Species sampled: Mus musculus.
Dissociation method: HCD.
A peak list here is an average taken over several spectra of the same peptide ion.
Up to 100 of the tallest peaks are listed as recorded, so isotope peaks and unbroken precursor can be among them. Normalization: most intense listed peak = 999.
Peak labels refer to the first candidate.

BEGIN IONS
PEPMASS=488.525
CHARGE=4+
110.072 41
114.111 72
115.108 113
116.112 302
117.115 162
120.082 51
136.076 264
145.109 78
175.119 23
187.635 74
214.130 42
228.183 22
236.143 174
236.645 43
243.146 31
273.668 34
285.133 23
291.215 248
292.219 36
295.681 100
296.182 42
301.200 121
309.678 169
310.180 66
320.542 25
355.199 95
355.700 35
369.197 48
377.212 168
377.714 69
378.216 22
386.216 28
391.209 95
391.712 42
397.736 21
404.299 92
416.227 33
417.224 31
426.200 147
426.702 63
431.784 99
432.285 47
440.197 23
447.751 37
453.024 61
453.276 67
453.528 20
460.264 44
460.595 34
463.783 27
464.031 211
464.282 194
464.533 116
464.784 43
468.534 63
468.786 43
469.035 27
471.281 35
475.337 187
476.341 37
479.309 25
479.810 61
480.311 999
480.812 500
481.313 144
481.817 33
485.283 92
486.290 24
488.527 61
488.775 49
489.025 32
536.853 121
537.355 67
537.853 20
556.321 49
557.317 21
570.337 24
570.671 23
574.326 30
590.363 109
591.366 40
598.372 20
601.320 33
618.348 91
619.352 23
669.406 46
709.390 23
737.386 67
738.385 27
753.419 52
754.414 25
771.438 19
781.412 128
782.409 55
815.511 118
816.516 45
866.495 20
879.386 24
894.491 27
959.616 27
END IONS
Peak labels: 291.215 y1, 404.299 y2, 475.337 y3, 590.363 y4, 431.784 y5(2+), 959.616 y6, 480.311 y6(2+), 320.542 y6(3+), 536.853 y7(2+), 285.133 b3(2+), 879.386 b5, 440.197 b5(2+), 471.281 b3-H3PO4, 236.143 b3-H3PO4(2+), 618.348 b4-H3PO4, 309.678 b4-H3PO4(2+), 781.412 b5-H3PO4, 391.209 b5-H3PO4(2+), 894.491 b6-H3PO4, 447.751 b6-H3PO4(2+), 464.031 prec-H3PO4(4+), 488.527 prec(4+), 485.283 internal PK[+144.1021]D, 556.321 internal PK[+144.1021]DA, 598.372 internal LPK[+144.1021]D, 669.406 internal PK[+144.1021]DAI, 120.082 imm F, 136.076 imm Y, 145.109 intact tag, 114.111 reporter, 115.108 reporter, 116.112 reporter, 117.115 reporter, 236.645 b3-H3PO4(2+) isotope, 292.219 y1 isotope, 310.180 b4-H3PO4(2+) isotope, 391.712 b5-H3PO4(2+) isotope, 432.285 y5(2+) isotope, 464.282 prec-H3PO4(4+) isotope, 464.533 prec-H3PO4(4+) 2nd isotope, 464.784 prec-H3PO4(4+) 3rd isotope, 476.341 y3 isotope, 480.812 y6(2+) isotope, 481.313 y6(2+) 2nd isotope, 481.817 y6(2+) 3rd isotope, 486.290 internal PK[+144.1021]D isotope, 488.775 prec(4+) isotope, 489.025 prec(4+) 2nd isotope, 537.355 y7(2+) isotope, 537.853 y7(2+) 2nd isotope, 557.317 internal PK[+144.1021]DA isotope, 591.366 y4 isotope, 619.352 b4-H3PO4 isotope, 782.409 b5-H3PO4 isotope
Candidate peptides:
1. [+144.1021]-RTS[+79.9663]FYLPK[+144.1021]DAIK[+144.1021] | 90%
2. [+144.1021]-RT[+79.9663]SFYLPK[+144.1021]DAIK[+144.1021] | 10%
The doubt is over which residue is modified.
Molecular formula: C79[13C]9H144N20[15N]3O24P; Explained intensity: 72%; Bonds covered: 8 of 11; Protein: Ras association domain-containing protein 1 (Rassf1, Q99MK9); Taxon: Mus musculus